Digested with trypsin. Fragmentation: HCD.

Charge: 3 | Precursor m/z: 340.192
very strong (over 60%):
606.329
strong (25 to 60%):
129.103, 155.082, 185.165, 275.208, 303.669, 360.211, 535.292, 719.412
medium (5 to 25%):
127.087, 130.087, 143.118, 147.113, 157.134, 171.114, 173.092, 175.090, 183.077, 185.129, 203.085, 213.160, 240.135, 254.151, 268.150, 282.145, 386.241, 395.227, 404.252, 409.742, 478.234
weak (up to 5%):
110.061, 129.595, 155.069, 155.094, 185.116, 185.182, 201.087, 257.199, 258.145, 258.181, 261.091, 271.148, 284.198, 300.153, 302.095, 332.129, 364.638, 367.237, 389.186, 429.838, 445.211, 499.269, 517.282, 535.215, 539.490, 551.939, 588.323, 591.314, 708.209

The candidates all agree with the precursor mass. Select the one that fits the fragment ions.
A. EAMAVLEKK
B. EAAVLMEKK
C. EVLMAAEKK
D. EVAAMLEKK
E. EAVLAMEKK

E - EAVLAMEKK.

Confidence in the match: 99%
Assigned peaks: y1 at 147.113; y2 at 275.208; y3 at 404.252; y4 at 535.292; y4++ at 268.150; y5 at 606.329; y5++ at 303.669; y6 at 719.412; y6++ at 360.211; y7++ at 409.742; b2 at 201.087; b3 at 300.153; y1-H2O at 129.103; y1-NH3 at 130.087; y2-H2O at 257.199; y2-NH3 at 258.181; y2-NH3++ at 129.595; y3-H2O at 386.241; y4-H2O at 517.282; y5-H2O at 588.323; b2-H2O at 183.077; b3-H2O at 282.145; b4-H2O at 395.227; a2 at 173.092; internal AV-CO at 143.118; internal LA-CO at 157.134; internal AV at 171.114; internal AM-CO at 175.090; internal LA at 185.129; internal VL-CO at 185.165; internal AM at 203.085; internal VL at 213.160; internal EK-H2O at 240.135; internal EK at 258.145; internal ME at 261.091; internal AVL at 284.198; internal AME at 332.129; internal MEK at 389.186; internal LAME at 445.211